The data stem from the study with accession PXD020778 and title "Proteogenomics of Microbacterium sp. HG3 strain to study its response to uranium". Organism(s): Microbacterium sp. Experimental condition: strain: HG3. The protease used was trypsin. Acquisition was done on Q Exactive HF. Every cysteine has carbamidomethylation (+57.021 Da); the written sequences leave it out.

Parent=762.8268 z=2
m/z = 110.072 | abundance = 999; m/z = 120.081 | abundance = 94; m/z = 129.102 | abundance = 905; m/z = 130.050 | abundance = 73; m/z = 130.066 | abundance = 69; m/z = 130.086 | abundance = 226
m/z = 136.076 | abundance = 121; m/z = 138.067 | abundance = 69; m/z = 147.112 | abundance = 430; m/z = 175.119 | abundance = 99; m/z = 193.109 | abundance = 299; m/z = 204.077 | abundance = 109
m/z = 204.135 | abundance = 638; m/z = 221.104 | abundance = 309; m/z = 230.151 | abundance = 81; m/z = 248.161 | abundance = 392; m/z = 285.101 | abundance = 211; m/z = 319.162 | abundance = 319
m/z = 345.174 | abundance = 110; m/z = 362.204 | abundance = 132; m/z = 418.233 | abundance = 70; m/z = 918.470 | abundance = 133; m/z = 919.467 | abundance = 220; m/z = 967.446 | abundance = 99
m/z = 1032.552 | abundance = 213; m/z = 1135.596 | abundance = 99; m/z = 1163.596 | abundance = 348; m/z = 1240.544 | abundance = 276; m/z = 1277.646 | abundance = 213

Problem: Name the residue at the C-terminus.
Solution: Lysine, K.

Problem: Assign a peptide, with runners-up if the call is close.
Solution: {"HM(ox)GTDWTFDVDGK": "very high, 99%"}

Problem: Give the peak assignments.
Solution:
* 147.112 = y1 +K
* 204.135 = y2 +G
* 319.162 = y3 +D
* 418.233 = y4 +V
* 967.446 = y8
* 1240.544 = y11 +GTD
* 285.101 = b2 +HM(ox)
* 129.102 = y1-H2O
* 130.086 = y1-NH3
* 221.104 = b2-CH4SO
* 110.072 = imm H
* 120.081 = imm F

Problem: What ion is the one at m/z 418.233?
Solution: Ion: y4. m/z: 418.233. Corresponds to the last 4 residues (VDGK), charge 1+.

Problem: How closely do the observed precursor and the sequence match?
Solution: The calculated m/z is 762.8248, so the error is +2.6 ppm.